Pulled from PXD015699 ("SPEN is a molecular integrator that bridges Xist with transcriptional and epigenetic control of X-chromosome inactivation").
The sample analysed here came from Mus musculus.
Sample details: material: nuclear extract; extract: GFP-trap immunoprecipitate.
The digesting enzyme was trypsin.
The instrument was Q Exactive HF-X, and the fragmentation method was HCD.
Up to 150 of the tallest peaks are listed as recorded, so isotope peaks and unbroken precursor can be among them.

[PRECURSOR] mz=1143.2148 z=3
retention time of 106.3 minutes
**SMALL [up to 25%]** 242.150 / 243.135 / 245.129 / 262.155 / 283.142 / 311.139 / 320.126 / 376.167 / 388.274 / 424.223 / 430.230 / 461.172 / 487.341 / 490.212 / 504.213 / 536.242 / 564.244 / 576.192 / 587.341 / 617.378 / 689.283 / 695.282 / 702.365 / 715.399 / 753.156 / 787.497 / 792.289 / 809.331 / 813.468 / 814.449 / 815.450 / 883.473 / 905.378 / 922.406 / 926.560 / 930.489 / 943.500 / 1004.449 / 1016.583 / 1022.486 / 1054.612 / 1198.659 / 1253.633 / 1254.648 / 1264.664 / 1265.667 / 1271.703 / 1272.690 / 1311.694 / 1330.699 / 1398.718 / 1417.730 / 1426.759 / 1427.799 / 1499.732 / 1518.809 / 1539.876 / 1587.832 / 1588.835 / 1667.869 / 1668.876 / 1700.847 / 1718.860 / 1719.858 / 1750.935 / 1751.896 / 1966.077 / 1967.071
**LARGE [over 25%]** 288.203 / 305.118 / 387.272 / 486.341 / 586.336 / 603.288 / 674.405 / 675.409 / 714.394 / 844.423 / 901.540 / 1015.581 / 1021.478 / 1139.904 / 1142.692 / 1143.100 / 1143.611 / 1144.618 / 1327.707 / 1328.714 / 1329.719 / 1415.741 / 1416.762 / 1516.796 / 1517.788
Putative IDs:
1) GFDPFMNLVIDECVEMATSGQQNNIGMVVIR | 0.99
Modified residues: none | Chemical formula: C147H235N39O47S4 | Theoretical neutral mass: 3426.6080 Da | Mass error: +4.2 ppm | Source protein: Small nuclear ribonucleoprotein G (Snrpg, P62309) | Location: 33-63 | Organism: Mus musculus | Residues the ladder does not order: G1-D3, P4-F5, I10-E15, I30-R31
Fragment ions: 288.203 y(2), 387.272 y(3), 486.341 y(4), 617.378 y(5), 674.405 y(6), 787.497 y(7), 901.540 y(8), 1015.581 y(9), 1271.703 y(11), 1328.714 y(12), 1415.741 y(13), 1516.796 y(14), 1587.832 y(15), 1718.860 y(16), 1253.633 y(23)²⁺, 320.126 b(3), 564.244 b(5), 695.282 b(6), 809.331 b(7), 922.406 b(8), 1021.478 b(9), 1311.694 y(12)-NH3, 1398.718 y(13)-NH3, 1700.847 y(16)-H2O, 792.289 b(7)-NH3, 905.378 b(8)-NH3, 1004.449 b(9)-NH3, 245.129 internal-PF, 461.172 internal-IDEC, 490.212 internal-PFMN, 702.365 internal-PFMNLV, 388.274 y(3) iso1, 487.341 y(4) iso1, 675.409 y(6) iso1, 1016.583 y(9) iso1, 1022.486 b(9) iso1, 1329.719 y(12) iso1, 1517.788 y(14) iso1, 1588.835 y(15) iso1, 1719.858 y(16) iso1